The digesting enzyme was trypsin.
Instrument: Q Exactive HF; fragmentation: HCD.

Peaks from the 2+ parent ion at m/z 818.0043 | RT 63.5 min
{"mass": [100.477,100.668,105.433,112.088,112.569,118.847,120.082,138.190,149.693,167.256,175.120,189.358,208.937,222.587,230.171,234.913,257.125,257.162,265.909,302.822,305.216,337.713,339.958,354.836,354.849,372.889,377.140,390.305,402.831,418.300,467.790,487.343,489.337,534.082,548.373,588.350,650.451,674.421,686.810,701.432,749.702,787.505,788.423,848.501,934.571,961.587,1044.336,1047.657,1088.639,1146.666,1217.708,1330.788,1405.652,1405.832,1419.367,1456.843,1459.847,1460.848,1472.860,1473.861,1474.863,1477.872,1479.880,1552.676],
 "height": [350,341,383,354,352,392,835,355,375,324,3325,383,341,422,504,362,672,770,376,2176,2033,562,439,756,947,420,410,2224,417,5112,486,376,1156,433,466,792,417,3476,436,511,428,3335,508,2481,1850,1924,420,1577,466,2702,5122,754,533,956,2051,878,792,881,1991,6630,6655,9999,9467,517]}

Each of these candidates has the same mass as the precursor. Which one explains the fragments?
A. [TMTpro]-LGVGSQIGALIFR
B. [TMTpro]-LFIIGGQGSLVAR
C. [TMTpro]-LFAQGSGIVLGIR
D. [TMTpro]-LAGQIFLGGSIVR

D; [TMTpro]-LAGQIFLGGSIVR. The number of matched b and y ions is 3 for A, 3 for B, 3 for C and 13 for D.

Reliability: 0.99
Fragment annotation: y1 at 175.120; y6 at 588.350; y7 at 701.432; y8 at 848.501; y9 at 961.587; y11 at 1146.666; y12 at 1217.708; b1 at 418.300; b2 at 489.337; b4 at 674.421; b5 at 787.505; b6 at 934.571; b7 at 1047.657; y2-NH3 at 257.162; a1 at 390.305; int(AGQ) at 257.125; imm R-NH3 at 112.088; imm F at 120.082; cleaved tag at 305.216